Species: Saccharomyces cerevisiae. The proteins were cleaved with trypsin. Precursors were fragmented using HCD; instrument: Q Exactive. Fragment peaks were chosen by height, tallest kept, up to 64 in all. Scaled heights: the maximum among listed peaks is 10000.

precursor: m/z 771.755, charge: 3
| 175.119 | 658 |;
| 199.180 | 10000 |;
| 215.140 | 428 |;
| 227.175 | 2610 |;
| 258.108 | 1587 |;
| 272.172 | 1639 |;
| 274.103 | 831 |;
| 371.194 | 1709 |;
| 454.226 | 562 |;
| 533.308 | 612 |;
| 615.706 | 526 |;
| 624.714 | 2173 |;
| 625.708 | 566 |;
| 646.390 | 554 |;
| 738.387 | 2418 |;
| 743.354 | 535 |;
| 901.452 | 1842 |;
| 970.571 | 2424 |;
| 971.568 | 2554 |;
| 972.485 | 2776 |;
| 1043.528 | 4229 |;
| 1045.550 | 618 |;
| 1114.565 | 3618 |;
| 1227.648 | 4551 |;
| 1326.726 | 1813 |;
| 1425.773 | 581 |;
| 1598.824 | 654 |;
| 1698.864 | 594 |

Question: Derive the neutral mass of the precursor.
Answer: Applying (m/z − 1.00728) × 3 yields 2312.243 Da.

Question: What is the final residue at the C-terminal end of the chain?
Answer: R = arginine.

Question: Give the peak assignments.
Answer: [(175.12, "y1+ +R"), (272.17, "y2+ +P"), (738.39, "y6+"), (901.45, "y7+ +Y"), (972.49, "y8+ +A"), (1043.53, "y9+ +A"), (1114.57, "y10+ +A"), (1227.65, "y11+ +L"), (1326.73, "y12+ +V"), (1425.77, "y13+ +V"), (1698.86, "y16+ +TGD"), (227.18, "b2+ +II"), (199.18, "a2+"), (215.14, "TI internal"), (274.10, "TGD internal"), (371.19, "GDVV internal")]

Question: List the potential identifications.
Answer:
1. IISSTITGDVVLAAAYSHELPR, probability 99%

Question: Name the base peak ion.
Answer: That peak, m/z 199.180, is a2+: the first 2 residues (II), charge 1+, minus CO.

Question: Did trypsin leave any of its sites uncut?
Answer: There are none.